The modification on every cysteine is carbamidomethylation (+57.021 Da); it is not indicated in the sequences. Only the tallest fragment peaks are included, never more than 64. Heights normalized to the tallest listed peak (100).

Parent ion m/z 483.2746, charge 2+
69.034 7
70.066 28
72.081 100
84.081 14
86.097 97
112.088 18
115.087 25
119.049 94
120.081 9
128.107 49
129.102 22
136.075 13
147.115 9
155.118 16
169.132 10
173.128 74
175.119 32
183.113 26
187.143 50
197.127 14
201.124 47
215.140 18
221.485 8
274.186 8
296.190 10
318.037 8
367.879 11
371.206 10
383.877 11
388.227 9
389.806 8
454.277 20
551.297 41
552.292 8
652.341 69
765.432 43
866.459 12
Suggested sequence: VTLTYNVR
Probability: 0.99
Source protein: Cell wall surface anchor family protein (SP_0462, A0A0H2UNT6); Position in protein: 674-681; Taxon: Streptococcus pneumoniae; Residues whose order the peaks leave open: none
Labelled peaks:
| m/z | ion |
|---|---|
| 72.081 | imm V |
| 86.097 | imm L/I |
| 112.088 | imm R-17 |
| 136.075 | imm Y |
| 173.128 | a2 |
| 175.119 | y1 |
| 183.113 | b2-18 |
| 187.143 | int TL-28 |
| 197.127 | int TL-18 |
| 201.124 | b2 |
| 215.140 | int TL |
| 274.186 | y2 |
| 371.206 | y3-17 |
| 388.227 | y3 |
| 551.297 | y4 |
| 652.341 | y5 |
| 765.432 | y6 |
| 866.459 | y7 |

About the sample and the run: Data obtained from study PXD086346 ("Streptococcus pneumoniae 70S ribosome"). In terms of species, the sample is from Streptococcus pneumoniae TIGR4. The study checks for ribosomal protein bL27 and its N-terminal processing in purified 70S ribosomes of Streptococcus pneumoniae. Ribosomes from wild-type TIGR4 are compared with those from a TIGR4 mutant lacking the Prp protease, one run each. Sample conditions: strain: TIGR4; material: purified 70S ribosome; genotype: wild type; extract: in-gel trypsin digest, three gel slices. Peptides were generated by digestion with trypsin. Recorded on Q Exactive HF.